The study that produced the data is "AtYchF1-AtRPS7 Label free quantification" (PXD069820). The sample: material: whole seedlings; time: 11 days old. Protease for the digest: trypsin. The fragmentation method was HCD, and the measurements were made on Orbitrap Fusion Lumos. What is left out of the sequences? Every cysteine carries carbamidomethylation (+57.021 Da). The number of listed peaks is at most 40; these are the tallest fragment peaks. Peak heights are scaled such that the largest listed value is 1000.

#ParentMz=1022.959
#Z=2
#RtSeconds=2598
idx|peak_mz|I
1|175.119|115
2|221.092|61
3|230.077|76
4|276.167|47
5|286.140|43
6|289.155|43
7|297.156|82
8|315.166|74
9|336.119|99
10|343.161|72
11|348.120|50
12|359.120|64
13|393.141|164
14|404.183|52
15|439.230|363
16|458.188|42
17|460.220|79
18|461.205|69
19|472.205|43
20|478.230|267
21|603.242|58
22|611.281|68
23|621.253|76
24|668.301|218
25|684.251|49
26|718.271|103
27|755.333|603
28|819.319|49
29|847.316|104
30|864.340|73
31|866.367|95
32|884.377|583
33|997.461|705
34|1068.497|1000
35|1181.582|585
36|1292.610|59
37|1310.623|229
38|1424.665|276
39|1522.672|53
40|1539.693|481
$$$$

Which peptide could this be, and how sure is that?
YGDGIDNELALESGGDYTR 0.99

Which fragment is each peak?
175.119 y1; 221.092 b2; 230.077 internal-DN; 276.167 y2; 286.140 internal-DGI; 336.119 b3; 343.161 internal-IDN; 359.120 internal-DNE; 393.141 b4; 439.230 y3; 472.205 internal-IDNE; 603.242 b6-H2O; 611.281 y5; 621.253 b6; 668.301 y6; 718.271 b7-NH3; 755.333 y7; 847.316 b8-NH3; 864.340 b8; 866.367 y8-H2O; 884.377 y8; 997.461 y9; 1068.497 y10; 1181.582 y11; 1292.610 y12-H2O; 1310.623 y12; 1424.665 y13; 1522.672 y14-NH3; 1539.693 y14

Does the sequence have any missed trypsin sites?
Missed sites: 0.

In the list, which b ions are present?
b2, b3, b4, b6 and b8.